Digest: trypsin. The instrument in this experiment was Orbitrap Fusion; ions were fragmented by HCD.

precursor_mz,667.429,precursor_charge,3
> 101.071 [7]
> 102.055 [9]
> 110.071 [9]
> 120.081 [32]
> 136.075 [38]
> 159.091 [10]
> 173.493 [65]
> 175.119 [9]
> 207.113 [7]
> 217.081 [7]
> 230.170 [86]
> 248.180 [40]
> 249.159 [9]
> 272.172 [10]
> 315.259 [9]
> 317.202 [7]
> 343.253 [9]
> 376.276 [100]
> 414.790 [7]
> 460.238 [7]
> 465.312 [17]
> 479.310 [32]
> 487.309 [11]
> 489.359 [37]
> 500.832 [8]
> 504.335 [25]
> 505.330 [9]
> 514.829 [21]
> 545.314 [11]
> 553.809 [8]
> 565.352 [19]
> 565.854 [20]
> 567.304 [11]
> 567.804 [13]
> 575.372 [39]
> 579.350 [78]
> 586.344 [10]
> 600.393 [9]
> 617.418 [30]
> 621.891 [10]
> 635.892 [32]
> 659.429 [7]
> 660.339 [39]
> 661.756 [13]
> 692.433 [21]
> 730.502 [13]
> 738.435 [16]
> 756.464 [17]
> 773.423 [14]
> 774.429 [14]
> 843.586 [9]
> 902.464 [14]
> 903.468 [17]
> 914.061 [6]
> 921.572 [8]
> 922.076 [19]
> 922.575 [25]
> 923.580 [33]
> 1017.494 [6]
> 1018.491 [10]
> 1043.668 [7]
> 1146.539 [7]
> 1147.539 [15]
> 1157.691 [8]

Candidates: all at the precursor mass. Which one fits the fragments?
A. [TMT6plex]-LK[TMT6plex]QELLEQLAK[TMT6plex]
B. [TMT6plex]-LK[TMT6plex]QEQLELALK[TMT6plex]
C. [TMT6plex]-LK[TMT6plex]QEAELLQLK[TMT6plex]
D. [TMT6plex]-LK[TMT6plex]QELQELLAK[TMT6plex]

[TMT6plex]-LK[TMT6plex]QEAELLQLK[TMT6plex], option C.

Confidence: very high, 99%
Marked peaks:
101.071 immonium Q
102.055 immonium E
230.170 intact tag
315.259 a1
343.253 b1
376.276 y1
414.790 b3^2
479.310 b4^2
489.359 y2
514.829 b5^2
579.350 b6^2
600.393 y3-17
617.418 y3
635.892 b7^2
661.756 precursor-17^3
692.433 b8^2
730.502 y4
756.464 b9^2
843.586 y5
1043.668 y7
1157.691 b6
Probable co-eluting peptide: [TMT6plex]-SIDDLEDELYAQK[TMT6plex], 3+, precursor 666.35. Ions: y2 504.335, b3 545.314, y3 575.372, b4 660.339, y4 738.435, b5 773.423, b6 902.464, b7 1017.494, b8 1146.539